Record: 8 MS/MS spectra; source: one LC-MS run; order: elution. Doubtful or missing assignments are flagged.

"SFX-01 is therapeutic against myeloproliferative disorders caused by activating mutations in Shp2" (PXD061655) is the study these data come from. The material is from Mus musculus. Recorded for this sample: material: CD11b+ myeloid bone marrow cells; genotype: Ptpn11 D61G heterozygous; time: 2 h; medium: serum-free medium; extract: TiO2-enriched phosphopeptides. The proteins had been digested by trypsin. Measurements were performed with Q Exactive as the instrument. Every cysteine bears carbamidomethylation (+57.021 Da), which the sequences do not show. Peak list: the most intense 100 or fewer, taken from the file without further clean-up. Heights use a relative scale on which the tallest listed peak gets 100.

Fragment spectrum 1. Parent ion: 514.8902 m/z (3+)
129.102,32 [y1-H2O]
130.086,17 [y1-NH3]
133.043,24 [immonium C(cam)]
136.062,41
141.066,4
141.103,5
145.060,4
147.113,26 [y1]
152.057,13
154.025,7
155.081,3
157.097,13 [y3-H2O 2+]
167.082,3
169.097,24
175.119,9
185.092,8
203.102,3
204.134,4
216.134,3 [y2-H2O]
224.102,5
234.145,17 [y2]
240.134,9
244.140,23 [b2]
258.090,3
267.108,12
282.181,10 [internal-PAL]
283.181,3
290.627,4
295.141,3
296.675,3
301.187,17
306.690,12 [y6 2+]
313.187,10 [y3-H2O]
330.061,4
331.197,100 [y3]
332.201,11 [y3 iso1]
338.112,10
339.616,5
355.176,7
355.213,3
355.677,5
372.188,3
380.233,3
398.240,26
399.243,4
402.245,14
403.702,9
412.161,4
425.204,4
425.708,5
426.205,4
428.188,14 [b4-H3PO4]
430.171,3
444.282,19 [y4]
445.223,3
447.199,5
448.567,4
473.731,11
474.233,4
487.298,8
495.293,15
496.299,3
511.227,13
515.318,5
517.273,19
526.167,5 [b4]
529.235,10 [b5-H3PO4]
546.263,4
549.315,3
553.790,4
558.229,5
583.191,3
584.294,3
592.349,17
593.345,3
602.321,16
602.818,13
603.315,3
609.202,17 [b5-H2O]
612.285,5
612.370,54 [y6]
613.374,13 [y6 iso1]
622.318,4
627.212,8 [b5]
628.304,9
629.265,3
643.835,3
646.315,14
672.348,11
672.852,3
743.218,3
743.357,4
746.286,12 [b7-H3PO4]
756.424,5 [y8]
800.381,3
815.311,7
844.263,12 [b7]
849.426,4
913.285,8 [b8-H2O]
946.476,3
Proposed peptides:
#1 RSS(+79.97)DTCGSPALPSK [0.80]
#2 RS(+79.97)SDTCGSPALPSK [0.15]
Likely also present: HEYQANGPEDLNR (3+, m/z 514.90): 175.119 y1, 267.108 b2, 402.245 y3, 430.171 b3, 517.273 y4, 558.229 b4, 629.265 b5, 646.315 y5

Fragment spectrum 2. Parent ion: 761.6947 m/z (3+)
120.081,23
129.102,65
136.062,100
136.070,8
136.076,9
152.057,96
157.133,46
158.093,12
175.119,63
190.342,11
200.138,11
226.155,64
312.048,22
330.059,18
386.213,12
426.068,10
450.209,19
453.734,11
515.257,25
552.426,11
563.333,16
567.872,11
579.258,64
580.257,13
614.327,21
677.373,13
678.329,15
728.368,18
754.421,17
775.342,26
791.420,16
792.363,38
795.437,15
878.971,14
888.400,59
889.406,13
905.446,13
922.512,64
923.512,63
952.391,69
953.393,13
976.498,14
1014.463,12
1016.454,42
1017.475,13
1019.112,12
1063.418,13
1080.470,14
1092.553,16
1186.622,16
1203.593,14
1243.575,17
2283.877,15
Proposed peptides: no peptide assigned

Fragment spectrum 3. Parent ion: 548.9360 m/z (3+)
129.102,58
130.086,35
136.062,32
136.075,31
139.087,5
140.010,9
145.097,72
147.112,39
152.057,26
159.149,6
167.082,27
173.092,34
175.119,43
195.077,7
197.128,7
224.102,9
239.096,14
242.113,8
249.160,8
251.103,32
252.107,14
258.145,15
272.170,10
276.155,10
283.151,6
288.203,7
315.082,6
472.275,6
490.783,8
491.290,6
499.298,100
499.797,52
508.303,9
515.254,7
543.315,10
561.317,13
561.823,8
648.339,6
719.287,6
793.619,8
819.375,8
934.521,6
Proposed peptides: no confident match

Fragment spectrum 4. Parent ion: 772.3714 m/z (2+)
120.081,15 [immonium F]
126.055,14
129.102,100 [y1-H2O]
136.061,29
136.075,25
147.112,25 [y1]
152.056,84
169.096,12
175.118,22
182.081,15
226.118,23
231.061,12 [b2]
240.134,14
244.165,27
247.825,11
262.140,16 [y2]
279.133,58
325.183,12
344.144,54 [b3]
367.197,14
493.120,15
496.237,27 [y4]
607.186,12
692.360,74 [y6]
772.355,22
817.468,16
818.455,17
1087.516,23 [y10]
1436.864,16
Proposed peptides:
#1 DDILNGSHPVSFDK [0.95]
Precursor error: -2.1 ppm

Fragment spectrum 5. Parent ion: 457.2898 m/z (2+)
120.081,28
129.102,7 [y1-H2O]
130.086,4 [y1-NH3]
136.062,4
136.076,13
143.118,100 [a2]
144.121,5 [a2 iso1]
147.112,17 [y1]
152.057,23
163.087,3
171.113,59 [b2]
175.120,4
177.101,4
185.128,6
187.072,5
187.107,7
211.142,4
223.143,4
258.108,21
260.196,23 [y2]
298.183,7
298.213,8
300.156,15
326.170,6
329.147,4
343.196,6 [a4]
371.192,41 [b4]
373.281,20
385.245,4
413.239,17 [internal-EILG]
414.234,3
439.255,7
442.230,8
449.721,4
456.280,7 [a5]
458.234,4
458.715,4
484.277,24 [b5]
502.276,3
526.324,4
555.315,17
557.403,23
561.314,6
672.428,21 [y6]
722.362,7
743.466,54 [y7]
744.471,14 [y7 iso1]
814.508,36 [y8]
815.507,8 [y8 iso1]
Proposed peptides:
#1 VAAEILGIK [0.95]
Precursor error: +0.7 ppm

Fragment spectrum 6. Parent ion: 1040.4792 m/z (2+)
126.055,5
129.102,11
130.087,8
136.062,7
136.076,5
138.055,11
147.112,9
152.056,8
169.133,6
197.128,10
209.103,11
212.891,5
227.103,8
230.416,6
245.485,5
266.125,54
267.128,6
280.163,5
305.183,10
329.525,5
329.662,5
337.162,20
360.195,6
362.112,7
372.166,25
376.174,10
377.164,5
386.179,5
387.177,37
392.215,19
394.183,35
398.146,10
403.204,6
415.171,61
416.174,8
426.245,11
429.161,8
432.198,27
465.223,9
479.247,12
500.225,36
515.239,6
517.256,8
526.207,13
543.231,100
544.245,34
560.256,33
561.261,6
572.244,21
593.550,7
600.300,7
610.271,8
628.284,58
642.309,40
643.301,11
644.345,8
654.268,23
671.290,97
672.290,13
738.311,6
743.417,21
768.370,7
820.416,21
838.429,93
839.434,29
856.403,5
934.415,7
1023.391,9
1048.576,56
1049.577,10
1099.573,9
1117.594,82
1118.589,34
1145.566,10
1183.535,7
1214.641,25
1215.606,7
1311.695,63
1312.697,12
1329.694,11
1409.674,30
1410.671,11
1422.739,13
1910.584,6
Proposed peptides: no confident match

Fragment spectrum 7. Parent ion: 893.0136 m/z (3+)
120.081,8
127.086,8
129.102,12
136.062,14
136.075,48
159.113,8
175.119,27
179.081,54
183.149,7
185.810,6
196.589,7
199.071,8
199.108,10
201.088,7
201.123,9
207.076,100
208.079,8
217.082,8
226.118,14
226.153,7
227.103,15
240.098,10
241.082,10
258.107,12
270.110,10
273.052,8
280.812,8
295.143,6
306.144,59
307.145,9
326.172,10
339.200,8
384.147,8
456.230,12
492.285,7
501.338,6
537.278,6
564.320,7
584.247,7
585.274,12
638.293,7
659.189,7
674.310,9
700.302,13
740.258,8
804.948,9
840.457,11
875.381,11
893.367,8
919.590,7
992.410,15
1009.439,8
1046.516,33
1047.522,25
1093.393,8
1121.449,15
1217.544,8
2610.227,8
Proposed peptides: unassigned

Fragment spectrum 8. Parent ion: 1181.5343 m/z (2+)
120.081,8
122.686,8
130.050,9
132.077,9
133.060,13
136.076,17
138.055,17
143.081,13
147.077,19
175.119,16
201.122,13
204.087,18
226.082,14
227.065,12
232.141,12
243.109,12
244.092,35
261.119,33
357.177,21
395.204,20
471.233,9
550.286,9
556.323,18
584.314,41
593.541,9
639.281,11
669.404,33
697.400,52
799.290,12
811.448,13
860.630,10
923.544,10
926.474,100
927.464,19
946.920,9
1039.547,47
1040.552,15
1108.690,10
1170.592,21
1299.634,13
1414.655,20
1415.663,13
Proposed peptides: no peptide assigned